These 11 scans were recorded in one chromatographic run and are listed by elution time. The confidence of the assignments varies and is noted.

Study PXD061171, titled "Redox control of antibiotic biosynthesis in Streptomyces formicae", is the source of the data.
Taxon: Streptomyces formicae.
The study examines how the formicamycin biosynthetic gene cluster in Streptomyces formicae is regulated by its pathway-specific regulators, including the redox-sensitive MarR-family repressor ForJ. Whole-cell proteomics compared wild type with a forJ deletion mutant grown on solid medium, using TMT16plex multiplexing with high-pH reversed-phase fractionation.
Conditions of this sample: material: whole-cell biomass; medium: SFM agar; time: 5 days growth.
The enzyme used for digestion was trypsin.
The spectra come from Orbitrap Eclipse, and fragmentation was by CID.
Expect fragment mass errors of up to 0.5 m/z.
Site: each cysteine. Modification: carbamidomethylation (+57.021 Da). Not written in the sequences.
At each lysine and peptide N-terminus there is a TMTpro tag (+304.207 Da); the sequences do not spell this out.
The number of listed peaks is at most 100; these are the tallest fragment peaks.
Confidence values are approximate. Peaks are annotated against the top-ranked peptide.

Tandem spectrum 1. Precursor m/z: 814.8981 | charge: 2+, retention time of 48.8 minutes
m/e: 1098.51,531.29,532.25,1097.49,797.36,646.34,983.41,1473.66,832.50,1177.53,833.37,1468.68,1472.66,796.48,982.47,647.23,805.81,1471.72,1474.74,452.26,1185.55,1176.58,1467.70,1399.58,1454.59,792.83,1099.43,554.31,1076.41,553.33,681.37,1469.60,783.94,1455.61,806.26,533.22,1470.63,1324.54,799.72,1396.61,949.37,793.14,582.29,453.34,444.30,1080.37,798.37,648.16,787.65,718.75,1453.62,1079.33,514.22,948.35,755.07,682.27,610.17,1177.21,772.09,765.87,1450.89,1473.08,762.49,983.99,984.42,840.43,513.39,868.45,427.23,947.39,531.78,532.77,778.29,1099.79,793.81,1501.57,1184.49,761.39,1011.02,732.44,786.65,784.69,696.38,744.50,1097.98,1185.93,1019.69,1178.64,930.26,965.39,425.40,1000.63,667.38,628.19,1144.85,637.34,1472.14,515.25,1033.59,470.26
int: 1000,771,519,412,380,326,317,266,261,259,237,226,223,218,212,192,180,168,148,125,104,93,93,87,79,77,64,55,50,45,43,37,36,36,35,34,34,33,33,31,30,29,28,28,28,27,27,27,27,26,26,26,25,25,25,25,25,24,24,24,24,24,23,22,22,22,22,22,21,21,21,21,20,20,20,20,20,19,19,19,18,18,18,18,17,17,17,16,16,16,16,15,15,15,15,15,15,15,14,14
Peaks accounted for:
mz,ion
444.30,y4
531.29,y5 +S
646.34,y6 +D
832.50,y8 +AD
947.39,y9 +D
1176.58,y12 +TGA
452.26,b1 +F
553.33,b2 +T
681.37,b4 +GA
796.48,b5 +D
982.47,b7 +AD
1097.49,b8 +D
1453.62,b12
427.23,y4-NH3
513.39,y5-H2O
514.22,y5-NH3
582.29,a3
453.34,b1 iso1
682.27,b4 iso1
Candidate peptides:
1) FTGADADDSPTAR via the M+1 peak, probability 0.99
Modified residues: only the fixed ones | Matched intensity: 31% | Species: Streptomyces formicae | Observed mass: 1627.782 Da (M+1 peak)

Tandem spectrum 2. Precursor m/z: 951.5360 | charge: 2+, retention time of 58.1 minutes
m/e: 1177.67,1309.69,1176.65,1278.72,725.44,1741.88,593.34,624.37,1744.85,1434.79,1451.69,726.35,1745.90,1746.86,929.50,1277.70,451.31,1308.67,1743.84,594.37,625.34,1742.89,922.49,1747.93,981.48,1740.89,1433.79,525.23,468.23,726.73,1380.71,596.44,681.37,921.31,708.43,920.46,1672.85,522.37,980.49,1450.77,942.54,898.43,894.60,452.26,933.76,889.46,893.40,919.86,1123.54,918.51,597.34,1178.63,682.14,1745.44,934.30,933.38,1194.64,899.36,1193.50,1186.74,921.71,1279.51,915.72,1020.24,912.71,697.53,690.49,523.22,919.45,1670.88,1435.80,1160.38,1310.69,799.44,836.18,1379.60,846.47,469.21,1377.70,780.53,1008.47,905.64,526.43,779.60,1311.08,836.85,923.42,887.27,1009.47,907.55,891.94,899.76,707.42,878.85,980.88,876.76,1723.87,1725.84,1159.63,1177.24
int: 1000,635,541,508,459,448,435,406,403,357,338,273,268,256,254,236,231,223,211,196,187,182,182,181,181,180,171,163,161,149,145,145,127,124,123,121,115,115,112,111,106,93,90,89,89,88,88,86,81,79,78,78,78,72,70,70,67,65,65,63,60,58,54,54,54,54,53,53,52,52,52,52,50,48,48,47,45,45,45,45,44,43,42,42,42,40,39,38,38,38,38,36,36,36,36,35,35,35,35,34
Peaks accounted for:
mz,ion
451.31,y1 +K
522.37,y2 +A
593.34,y3 +A
708.43,y4 +D
779.60,y5 +A
893.40,y6 +N
980.49,y7 +S
1176.65,y9 +PV
1277.70,y10 +T
1433.79,y12 +GV
468.23,b1 +Y
525.23,b2 +G
624.37,b3 +V
725.44,b4 +T
1008.47,b7 +PVS
1193.50,b9 +NA
1308.67,b10 +D
1379.60,b11 +A
1450.77,b12 +A
690.49,y4-H2O
1159.63,y9-NH3
707.42,b4-H2O
596.44,a3
697.53,a4
452.26,y1 iso1
469.21,b1 iso1
523.22,y2 iso1
594.37,y3 iso1
625.34,b3 iso1
726.35,b4 iso1
Candidate peptides:
1) YGVTPVSNADAAK via the M+1 peak, probability 0.85
2) YGVTPVSN[Deamidated]ADAAK, probability 0.10
Modified residues: only the fixed ones | Matched intensity: 35% | Species: Streptomyces formicae | Observed mass: 1901.057 Da (M+1 peak)

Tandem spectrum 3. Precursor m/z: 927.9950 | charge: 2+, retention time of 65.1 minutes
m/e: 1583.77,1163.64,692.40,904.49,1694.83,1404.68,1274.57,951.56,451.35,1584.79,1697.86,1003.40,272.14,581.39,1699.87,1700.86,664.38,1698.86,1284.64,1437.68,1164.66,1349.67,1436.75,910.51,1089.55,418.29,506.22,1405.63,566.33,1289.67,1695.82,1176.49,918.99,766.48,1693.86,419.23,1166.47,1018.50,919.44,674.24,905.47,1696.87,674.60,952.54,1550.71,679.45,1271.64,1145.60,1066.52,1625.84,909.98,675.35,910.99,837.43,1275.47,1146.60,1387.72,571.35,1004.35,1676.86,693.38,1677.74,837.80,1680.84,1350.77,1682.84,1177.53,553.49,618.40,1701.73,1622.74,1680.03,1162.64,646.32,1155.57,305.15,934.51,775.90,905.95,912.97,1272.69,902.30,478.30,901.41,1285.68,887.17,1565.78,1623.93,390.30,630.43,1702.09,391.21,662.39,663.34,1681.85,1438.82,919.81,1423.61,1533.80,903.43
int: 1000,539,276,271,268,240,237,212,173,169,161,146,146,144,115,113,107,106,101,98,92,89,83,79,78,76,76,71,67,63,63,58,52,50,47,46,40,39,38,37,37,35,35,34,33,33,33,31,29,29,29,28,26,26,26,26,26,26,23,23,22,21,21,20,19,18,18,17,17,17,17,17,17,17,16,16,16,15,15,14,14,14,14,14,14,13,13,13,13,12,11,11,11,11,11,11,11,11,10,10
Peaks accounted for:
mz,ion
451.35,y1 +K
566.33,y2 +D
679.45,y3 +L
766.48,y4 +S
837.43,y5 +A
951.56,y6 +N
1066.52,y7 +D
1163.64,y8 +P
1349.67,y9 +W
1436.75,y10 +S
506.22,b2 +NS
692.40,b3 +W
904.49,b5 +PD
1018.50,b6 +N
1089.55,b7 +A
1176.49,b8 +S
1289.67,b9 +L
1404.68,b10 +D
1145.60,y8-H2O
674.24,b3-H2O
1271.64,b9-H2O
1387.72,b10-NH3
664.38,a3
918.99,prec-H2O^2
693.38,b3 iso1
905.47,b5 iso1
952.54,y6 iso1
1164.66,y8 iso1
1177.53,b8 iso1
1350.77,y9 iso1
1405.63,b10 iso1
Candidate peptides:
1) NSWPDNASLDK, probability 0.99
Modified residues: only the fixed ones | Matched intensity: 42% | Species: Streptomyces formicae | Observed mass: 1853.975 Da | Peptide ends: one end was not made by the enzyme

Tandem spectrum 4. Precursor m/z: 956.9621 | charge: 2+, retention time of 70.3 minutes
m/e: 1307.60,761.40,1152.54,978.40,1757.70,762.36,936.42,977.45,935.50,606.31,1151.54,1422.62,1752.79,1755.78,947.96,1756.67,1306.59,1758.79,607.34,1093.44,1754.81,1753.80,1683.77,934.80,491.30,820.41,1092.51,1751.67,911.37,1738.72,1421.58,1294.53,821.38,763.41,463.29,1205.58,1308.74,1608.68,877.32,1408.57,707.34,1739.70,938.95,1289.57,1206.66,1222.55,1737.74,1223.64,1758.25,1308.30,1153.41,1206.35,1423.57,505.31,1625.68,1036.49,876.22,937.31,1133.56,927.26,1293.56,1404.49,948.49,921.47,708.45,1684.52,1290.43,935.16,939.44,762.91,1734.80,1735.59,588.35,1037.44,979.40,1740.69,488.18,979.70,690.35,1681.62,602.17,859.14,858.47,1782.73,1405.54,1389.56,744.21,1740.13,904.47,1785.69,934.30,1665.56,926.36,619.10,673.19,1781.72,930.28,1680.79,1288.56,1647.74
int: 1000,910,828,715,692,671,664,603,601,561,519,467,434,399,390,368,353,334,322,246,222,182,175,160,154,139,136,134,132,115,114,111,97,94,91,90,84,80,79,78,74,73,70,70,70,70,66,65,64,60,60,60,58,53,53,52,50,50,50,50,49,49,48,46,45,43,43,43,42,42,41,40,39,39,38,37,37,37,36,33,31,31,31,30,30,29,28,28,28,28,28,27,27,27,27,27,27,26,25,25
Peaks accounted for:
mz,ion
505.31,y4
762.36,y7 +AAN[Deamidated]
877.32,y8 +D
978.40,y9 +T
1093.44,y10 +D
1307.60,y12 +TL
1422.62,y13 +D
491.30,b1 +W
606.31,b2 +D
707.34,b3 +T
820.41,b4 +L
935.50,b5 +D
1036.49,b6 +T
1151.54,b7 +D
1222.55,b8 +A
1293.56,b9 +A
1408.57,b10 +N[Deamidated]
1625.68,b12 +GC
1738.72,b13 +I
488.18,y4-NH3
1289.57,y12-H2O
588.35,b2-H2O
1133.56,b7-H2O
1205.58,b8-NH3
1608.68,b12-NH3
463.29,a1
947.96,prec-H2O^2
708.45,b3 iso1
979.40,y9 iso1
1037.44,b6 iso1
1223.64,b8 iso1
1290.43,y12-H2O iso1
1423.57,y13 iso1
1739.70,b13 iso1
Candidate peptides:
1) WDTLDTDAAN[Deamidated]GCIR, probability 0.50
2) WDTLDTDAANGCIR via the M+1 peak, probability 0.40
Species: Streptomyces formicae | Observed mass: 1911.910 Da

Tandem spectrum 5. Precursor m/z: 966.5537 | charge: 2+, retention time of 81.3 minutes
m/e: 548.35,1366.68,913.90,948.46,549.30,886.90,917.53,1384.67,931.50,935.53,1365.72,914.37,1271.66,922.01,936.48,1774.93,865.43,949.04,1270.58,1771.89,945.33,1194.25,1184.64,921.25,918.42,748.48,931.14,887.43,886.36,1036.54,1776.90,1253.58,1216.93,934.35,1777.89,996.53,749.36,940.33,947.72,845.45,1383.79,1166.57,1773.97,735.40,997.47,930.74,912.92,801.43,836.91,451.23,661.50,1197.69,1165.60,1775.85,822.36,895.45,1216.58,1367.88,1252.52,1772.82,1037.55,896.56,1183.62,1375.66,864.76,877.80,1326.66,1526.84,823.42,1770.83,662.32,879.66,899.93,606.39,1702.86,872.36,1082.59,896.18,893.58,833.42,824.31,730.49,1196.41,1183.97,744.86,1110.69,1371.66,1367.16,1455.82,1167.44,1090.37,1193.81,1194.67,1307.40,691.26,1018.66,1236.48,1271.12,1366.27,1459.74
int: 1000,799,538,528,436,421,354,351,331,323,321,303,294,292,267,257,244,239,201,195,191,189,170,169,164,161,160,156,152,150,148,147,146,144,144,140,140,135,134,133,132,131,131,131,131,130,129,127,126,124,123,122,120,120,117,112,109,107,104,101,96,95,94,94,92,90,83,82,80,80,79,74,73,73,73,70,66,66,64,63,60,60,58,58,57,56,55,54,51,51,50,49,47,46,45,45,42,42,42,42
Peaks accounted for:
mz,ion
451.23,y1 +K
548.35,y2 +P
661.50,y3 +L
748.48,y4 +S
895.45,y5 +F
996.53,y6 +T
606.39,b3 +TAE
735.40,b4 +E
822.36,b5 +S
935.53,b6 +I
1036.54,b7 +T
1183.62,b8 +F
1270.58,b9 +S
1383.79,b10 +L
730.49,y4-H2O
917.53,b6-H2O
1018.66,b7-H2O
1165.60,b8-H2O
1252.52,b9-H2O
1365.72,b10-H2O
549.30,y2 iso1
823.42,b5 iso1
918.42,b6-H2O iso1
1037.55,b7 iso1
Candidate peptides:
1) TAEESITFSLPK via the M+1 peak, probability 0.99
Modified residues: only the fixed ones | Matched intensity: 30% | Species: Streptomyces formicae | Observed mass: 1931.093 Da (M+1 peak)

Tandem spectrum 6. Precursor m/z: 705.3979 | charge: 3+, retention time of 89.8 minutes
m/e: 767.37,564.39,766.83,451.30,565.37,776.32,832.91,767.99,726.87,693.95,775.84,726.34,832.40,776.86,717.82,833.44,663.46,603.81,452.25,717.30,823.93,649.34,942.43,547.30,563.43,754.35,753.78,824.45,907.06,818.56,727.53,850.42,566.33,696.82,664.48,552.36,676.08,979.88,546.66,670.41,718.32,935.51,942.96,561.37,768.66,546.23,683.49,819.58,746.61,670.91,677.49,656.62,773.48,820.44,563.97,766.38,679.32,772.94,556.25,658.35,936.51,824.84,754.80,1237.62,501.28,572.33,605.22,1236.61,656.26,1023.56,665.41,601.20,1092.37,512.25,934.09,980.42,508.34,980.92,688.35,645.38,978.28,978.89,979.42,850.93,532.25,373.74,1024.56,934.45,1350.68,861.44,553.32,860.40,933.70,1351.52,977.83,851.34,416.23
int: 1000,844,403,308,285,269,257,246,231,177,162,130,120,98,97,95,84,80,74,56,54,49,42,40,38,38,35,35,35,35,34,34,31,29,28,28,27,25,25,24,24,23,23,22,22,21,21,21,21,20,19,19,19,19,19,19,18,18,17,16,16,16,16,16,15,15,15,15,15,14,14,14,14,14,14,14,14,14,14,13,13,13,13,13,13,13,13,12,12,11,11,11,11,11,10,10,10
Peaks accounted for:
mz,ion
451.30,y1 +K
564.39,y2 +I
663.46,y3 +V
935.51,b6
561.37,b7^2 +W
676.08,b9^2 +DN
726.34,b10^2 +T
776.32,b11^2 +V
832.91,b12^2 +I
547.30,y2-NH3
746.61,y4-H2O
552.36,b7-H2O^2
717.30,b10-H2O^2
767.37,b11-H2O^2
452.25,y1 iso1
565.37,y2 iso1
664.48,y3 iso1
936.51,b6 iso1
Candidate peptides:
1) PVATFDWDNTVIK, probability 0.90
Modified residues: only the fixed ones | Matched intensity: 53% | Observed mass: 2113.172 Da

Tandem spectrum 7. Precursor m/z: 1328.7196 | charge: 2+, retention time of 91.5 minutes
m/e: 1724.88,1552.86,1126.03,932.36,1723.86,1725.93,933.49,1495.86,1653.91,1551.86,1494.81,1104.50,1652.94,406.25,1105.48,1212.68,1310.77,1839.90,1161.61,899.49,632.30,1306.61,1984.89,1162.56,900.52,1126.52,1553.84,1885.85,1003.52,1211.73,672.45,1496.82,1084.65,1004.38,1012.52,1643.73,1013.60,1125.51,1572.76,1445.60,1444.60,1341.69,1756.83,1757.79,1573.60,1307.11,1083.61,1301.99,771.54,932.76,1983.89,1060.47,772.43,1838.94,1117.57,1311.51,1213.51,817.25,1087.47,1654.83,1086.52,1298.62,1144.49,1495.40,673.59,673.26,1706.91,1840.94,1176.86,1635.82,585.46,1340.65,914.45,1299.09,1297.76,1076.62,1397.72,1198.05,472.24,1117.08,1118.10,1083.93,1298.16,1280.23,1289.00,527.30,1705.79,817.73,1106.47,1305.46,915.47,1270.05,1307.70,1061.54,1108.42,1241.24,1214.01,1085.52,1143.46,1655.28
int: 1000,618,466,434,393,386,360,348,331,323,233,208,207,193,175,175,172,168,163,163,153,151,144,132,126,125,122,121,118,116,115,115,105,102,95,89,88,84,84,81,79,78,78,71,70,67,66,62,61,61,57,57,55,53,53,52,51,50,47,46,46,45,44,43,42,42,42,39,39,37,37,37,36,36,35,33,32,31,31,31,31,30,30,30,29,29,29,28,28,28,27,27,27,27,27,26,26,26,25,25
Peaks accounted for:
mz,ion
472.24,y4
585.46,y5 +L
672.45,y6 +S
771.54,y7 +V
899.49,y8 +Q
1083.61,y10 +AL
1211.73,y11 +Q
1340.65,y12 +E
1397.72,y13 +G
1494.81,y14 +P
1551.86,y15 +G
1652.94,y16 +T
1723.86,y17 +A
1838.94,y18 +D
1126.03,y22^2
406.25,b1 +T
632.30,b3 +PE
817.25,b5 +GQ
932.36,b6 +D
1003.52,b7 +A
1104.50,b8 +T
1161.61,b9 +G
1444.60,b12 +PGE
1572.76,b13 +Q
1643.73,b14 +A
1756.83,b15 +L
1983.89,b17 +QV
1635.82,y16-NH3
1706.91,y17-NH3
914.45,b6-H2O
1086.52,b8-H2O
1087.47,b8-NH3
1143.46,b9-H2O
1144.49,b9-NH3
1298.62,b11-NH3
1076.62,a8
1012.52,y9 or y20^2
673.26,y6 iso1
1105.48,b8 iso1
1162.56,b9 iso1
1445.60,b12 iso1
1573.60,b13 iso1
1757.79,b15 iso1
Candidate peptides:
1) TPEGQDATGPGEQALQVSLLALR via the M+1 peak, probability 0.99
Modified residues: only the fixed ones | Matched intensity: 45% | Species: Streptomyces formicae | Observed mass: 2655.425 Da (M+1 peak)

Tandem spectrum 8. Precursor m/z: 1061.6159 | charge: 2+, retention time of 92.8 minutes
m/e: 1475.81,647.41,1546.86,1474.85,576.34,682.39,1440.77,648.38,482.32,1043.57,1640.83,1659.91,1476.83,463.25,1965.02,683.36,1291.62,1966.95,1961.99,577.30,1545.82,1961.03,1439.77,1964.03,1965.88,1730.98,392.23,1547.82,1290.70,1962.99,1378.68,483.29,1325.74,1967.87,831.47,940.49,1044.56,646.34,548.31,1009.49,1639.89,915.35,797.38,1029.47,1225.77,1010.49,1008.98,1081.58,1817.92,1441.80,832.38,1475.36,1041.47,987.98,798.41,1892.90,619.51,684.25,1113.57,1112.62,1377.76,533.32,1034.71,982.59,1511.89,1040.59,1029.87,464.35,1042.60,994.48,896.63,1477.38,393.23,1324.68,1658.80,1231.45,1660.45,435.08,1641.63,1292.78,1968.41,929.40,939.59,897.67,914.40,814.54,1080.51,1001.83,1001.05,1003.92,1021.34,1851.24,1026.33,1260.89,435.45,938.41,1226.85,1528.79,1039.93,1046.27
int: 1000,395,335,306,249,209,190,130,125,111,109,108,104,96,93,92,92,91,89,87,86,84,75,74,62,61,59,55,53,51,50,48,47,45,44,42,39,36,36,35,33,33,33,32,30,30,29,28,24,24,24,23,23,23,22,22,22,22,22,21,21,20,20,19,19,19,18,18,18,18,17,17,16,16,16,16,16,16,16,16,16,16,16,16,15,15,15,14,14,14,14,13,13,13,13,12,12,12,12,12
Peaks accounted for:
mz,ion
482.32,y4
682.39,y6 +AE
797.38,y7 +D
1009.49,y9 +IV
1290.70,y12 +PLA
1377.76,y13 +S
1474.85,y14 +P
1545.82,y15 +A
392.23,b1 +S
463.25,b2 +A
576.34,b3 +L
647.41,b4 +A
831.47,b6 +PS
1041.47,b8 +PL
1112.62,b9 +A
1225.77,b10 +I
1439.77,b12 +VD
1639.89,b14 +AE
1640.83,y16-H2O
548.31,a3
619.51,a4
393.23,b1 iso1
483.29,y4 iso1
577.30,b3 iso1
648.38,b4 iso1
683.36,y6 iso1
798.41,y7 iso1
832.38,b6 iso1
1042.60,b8 iso1
1226.85,b10 iso1
Candidate peptides:
1) SALAPSPLAIVDAEPLPR via the M+1 peak, probability 0.99
Modified residues: only the fixed ones | Matched intensity: 40% | Species: Streptomyces formicae | Observed mass: 2121.217 Da (M+1 peak)

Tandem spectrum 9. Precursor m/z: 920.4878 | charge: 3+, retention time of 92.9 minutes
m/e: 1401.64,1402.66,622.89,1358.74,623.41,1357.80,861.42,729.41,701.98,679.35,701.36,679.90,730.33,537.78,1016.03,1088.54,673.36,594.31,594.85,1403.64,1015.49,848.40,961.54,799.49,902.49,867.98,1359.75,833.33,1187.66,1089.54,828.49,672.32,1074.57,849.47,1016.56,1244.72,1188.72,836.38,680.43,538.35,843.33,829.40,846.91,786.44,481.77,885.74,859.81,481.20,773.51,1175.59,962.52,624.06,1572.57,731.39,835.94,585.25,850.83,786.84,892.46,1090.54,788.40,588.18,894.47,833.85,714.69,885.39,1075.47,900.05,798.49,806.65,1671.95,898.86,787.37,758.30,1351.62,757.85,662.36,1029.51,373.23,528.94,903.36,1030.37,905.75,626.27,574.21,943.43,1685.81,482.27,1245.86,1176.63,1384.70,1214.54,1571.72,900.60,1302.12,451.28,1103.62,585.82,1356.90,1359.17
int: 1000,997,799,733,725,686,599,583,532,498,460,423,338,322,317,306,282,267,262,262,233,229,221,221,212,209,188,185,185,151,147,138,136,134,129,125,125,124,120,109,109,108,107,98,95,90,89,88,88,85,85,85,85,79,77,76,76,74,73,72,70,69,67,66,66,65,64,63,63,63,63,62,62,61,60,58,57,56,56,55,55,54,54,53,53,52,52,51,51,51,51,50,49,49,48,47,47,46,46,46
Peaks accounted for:
mz,ion
373.23,y3 +PTR
672.32,y6 +PSD
729.41,y7 +G
828.49,y8 +V
1088.54,y10 +PY
1175.59,y11 +S
1401.64,y13 +PE
701.36,y13^2
757.85,y14^2 +L
1571.72,y15 +G
786.44,y15^2
843.33,y16^2 +L
662.36,b3 +VEE
848.40,b5 +GE
961.54,b6 +I
1074.57,b7 +L
537.78,b7^2
1187.66,b8 +L
594.31,b8^2
1244.72,b9 +G
622.89,b9^2
1357.80,b10 +L
679.35,b10^2
836.38,b13^2 +PES
1016.03,b16^2 +PYV
943.43,b6-H2O
730.33,y7 iso1
849.47,b5 iso1
962.52,b6 iso1
1075.47,b7 iso1
1089.54,y10 iso1
1176.63,y11 iso1
1188.72,b8 iso1
1245.86,b9 iso1
1358.74,b10 iso1
1402.66,y13 iso1
Candidate peptides:
1) VEEGEILLGLPESPYVGPSDPTR via the M+1 peak, probability 0.99
Modified residues: only the fixed ones | Matched intensity: 56% | Species: Streptomyces formicae | Observed mass: 2758.442 Da (M+1 peak)

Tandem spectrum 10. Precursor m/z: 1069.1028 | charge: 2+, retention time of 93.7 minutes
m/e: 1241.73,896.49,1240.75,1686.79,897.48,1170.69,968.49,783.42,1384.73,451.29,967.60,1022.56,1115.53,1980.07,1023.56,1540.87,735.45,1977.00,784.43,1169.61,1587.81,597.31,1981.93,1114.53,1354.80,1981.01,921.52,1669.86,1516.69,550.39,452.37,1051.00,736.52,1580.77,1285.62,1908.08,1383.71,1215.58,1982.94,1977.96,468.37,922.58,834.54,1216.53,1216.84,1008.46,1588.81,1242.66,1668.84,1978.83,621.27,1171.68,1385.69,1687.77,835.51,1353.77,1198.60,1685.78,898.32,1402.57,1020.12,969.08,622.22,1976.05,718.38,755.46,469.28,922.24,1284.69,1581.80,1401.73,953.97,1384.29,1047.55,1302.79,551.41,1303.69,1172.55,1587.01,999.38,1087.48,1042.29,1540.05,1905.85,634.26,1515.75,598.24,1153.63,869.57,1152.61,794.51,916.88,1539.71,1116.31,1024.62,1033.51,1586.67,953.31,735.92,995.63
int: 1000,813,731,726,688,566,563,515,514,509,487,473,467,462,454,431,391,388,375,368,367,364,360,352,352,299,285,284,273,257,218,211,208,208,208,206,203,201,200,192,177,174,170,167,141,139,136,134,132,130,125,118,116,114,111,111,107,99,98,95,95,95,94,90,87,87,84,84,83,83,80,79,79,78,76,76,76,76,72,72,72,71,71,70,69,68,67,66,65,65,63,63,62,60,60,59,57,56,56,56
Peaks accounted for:
mz,ion
451.29,y1 +K
550.39,y2 +V
735.45,y4 +NA
834.54,y5 +V
921.52,y6 +S
1022.56,y7 +T
1169.61,y8 +F
1240.75,y9 +A
1353.77,y10 +I
468.37,b1 +Y
597.31,b2 +E
783.42,b3 +W
896.49,b4 +I
967.60,b5 +A
1114.53,b6 +F
1215.58,b7 +T
1302.79,b8 +S
1401.73,b9 +V
1515.75,b10 +N
1586.67,b11 +A
1685.78,b12 +V
718.38,y4-NH3
1152.61,y8-NH3
1284.69,b8-H2O
1383.71,b9-H2O
755.46,a3
621.27,y3 or y9^2
1668.84,y12 or b12-NH3
551.41,y2 iso1
598.24,b2 iso1
835.51,y5 iso1
1216.53,b7 iso1
1303.69,b8 iso1
Candidate peptides:
1) YEWIAFTSVNAVK via the M+1 peak, probability 0.80
2) YEWIAFTSVN[Deamidated]AVK, probability 0.20
Observed mass: 2136.191 Da (M+1 peak)

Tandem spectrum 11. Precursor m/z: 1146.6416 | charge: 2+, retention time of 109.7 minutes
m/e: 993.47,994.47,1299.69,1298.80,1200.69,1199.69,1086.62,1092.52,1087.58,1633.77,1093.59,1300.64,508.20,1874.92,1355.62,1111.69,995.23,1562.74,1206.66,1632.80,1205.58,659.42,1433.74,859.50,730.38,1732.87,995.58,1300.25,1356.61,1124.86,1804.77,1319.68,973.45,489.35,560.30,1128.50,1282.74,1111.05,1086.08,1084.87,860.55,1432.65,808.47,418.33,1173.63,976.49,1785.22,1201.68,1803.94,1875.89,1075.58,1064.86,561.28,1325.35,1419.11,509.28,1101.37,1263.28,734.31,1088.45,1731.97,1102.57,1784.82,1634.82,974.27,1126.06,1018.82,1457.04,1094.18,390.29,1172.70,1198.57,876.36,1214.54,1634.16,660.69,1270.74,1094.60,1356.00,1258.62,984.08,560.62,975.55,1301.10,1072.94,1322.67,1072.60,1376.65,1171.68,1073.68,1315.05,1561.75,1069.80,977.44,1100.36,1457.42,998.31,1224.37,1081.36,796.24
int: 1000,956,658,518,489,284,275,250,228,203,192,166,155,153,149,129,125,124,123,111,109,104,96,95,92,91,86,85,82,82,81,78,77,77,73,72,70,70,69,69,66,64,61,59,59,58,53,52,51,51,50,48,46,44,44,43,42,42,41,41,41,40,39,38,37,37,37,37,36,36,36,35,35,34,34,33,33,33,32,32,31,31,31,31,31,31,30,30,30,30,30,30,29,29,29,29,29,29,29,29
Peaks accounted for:
mz,ion
508.20,y4
993.47,y8
1092.52,y9 +V
1205.58,y10 +L
1432.65,y12 +NL
1561.75,y13 +E
1632.80,y14 +A
1731.97,y15 +V
418.33,b1 +L
489.35,b2 +A
560.30,b3 +A
659.42,b4 +V
730.38,b5 +A
859.50,b6 +E
973.45,b7 +N
1086.62,b8 +L
1199.69,b9 +L
1298.80,b10 +V
976.49,y8-NH3
1075.58,y9-NH3
1784.82,y16-H2O
390.29,a1
1171.68,a9
1270.74,a10
509.28,y4 iso1
860.55,b6 iso1
974.27,b7 iso1
977.44,y8-NH3 iso1
1087.58,b8 iso1
1093.59,y9 iso1
Candidate peptides:
1) LAAVAENLLVPLCDYGLR via the M+1 peak, probability 0.55
2) LAAVAEN[Deamidated]LLVPLCDYGLR, probability 0.45
Species: Streptomyces formicae | Observed mass: 2291.269 Da (M+1 peak)